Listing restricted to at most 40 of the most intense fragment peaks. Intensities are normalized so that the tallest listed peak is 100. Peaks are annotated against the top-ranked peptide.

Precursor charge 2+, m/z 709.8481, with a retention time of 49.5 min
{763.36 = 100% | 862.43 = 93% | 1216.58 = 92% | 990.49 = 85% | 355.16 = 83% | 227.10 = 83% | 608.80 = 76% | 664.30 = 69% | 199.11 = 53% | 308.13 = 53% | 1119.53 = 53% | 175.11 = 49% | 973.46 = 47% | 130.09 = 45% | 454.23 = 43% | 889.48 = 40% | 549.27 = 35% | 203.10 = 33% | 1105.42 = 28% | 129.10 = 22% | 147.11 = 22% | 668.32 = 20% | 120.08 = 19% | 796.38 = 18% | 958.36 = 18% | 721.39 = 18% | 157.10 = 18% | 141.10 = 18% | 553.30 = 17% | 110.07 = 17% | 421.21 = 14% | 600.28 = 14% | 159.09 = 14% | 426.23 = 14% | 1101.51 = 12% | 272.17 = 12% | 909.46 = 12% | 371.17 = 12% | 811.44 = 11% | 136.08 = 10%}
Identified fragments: 129.10 y1-H2O | 130.09 y1-NH3 | 147.11 y1 | 175.11 a2 | 199.11 internal TP | 203.10 b2 | 227.10 internal PE | 355.16 internal PEQ | 454.23 internal PEQV | 549.27 y4 | 553.30 internal PEQVV | 600.28 y10-NH3(2+) | 608.80 y10(2+) | 664.30 y5 | 668.32 internal PEQVVD | 763.36 y6 | 862.43 y7 | 973.46 y8-NH3 | 990.49 y8 | 1101.51 y9-H2O | 1119.53 y9 | 1216.58 y10
Sequence: TTPEQVVDQ[Deamidated]IC[Carbamidomethyl]K, probability 0.65; or something else, probability 0.35
Neutral mass: 1417.682 Da

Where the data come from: The analysed material came from Sordaria macrospora. The digestion used trypsin.